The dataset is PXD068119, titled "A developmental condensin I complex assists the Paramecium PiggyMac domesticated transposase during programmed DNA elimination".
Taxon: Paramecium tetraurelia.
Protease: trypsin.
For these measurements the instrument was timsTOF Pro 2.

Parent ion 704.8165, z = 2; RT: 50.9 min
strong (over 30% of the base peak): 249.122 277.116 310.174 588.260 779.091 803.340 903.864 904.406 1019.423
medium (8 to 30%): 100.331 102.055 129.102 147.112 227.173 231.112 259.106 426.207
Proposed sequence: EFLDTSQYDYK (firm, 99%)
PTMs: none | Calculated mass: 1407.6194 Da | Mass error: -0.7 ppm | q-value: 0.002 | Neutral mass: 1407.618 Da | Residues the ladder does not order: E1-F2, T5-Q7, Y8-D9
Explained peaks:
m/z 147.112: y1+
m/z 310.174: y2+
m/z 588.260: y4+
m/z 904.406: y7+
m/z 1019.423: y8+
m/z 277.116: b2+
m/z 129.102: y1-H2O+
m/z 259.106: b2-H2O+
m/z 102.055: a1+
m/z 249.122: a2+